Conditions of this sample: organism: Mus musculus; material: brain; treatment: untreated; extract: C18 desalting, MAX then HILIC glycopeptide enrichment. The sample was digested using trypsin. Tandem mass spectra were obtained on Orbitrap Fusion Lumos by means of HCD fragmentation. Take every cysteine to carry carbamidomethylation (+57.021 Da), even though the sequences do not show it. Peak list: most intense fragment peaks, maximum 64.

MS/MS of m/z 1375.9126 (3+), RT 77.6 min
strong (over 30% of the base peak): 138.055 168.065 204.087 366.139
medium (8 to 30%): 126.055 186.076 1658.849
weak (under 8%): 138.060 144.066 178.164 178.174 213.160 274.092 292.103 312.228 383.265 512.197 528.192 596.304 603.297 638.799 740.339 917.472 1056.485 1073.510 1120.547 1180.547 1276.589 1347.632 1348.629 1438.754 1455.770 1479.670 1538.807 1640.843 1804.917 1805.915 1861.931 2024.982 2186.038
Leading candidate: VLVAPPSEEAN(HexNAc7Hex5Fuc1NeuAc1)TTK isolated at M+1 (highly likely, 90%)
PTMs: an N-glycan of composition HexNAc7Hex5Fuc1NeuAc1 on N11
Chemical formula: C166H274N24O95
Monoisotopic mass: 4123.7347 Da
Share of listed intensity explained: 90%
Protein: Excitatory amino acid transporter 2 (Slc1a2, P43006)
Residues: 195-208
Stretches of unproven order: V1-L2, P5-K14
Matched peaks:
138.06: ox HexNAc fragment
144.07: ox HexNAc fragment
168.07: ox HexNAc-2H2O
186.08: ox HexNAc-H2O
204.09: ox HexNAc
213.16: b(2)
274.09: ox NeuAc-H2O
292.10: ox NeuAc
312.23: b(3)
366.14: ox HexHexNAc
383.27: b(4)
512.20: ox HexHexNAcFuc
528.19: ox Hex2HexNAc
1056.49: y(10)-NH3
1073.51: y(10)
1455.77: Y0
1658.85: Y1
1804.92: Y1+Fuc
1805.92: Y1+Fuc M+1
1861.93: Y2
2186.04: Y4